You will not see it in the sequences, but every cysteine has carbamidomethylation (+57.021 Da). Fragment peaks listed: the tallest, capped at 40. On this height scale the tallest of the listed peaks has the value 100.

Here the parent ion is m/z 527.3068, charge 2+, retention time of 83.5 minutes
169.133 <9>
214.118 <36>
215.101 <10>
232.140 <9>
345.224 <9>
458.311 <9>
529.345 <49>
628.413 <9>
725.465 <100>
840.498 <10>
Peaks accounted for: y2 at 232.140 | y3 at 345.224 | y4 at 458.311 | y5 at 529.345 | y6 at 628.413 | y7 at 725.465 | y8 at 840.498 | b3 at 214.118 | VD internal at 215.101
Proposed sequence: GGVDPVALLGR - confident, 99%
PTMs: none | Chemical formula: C46H80N14O14 | Theoretical neutral mass: 1052.5978 Da | Error: +1.1 ppm | Explained intensity: 96% | Backbone bonds with an ion: 7 of 10 | Precursor neutral mass: 1052.599 Da | Order taken from the database: G1-V3, G10-R11

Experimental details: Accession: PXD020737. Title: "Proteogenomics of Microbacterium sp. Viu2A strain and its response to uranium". Source organism: Microbacterium sp. Sample conditions: strain: Viu2A. Cleaved with trypsin. The mass spectrometer used for acquisition was Q Exactive HF.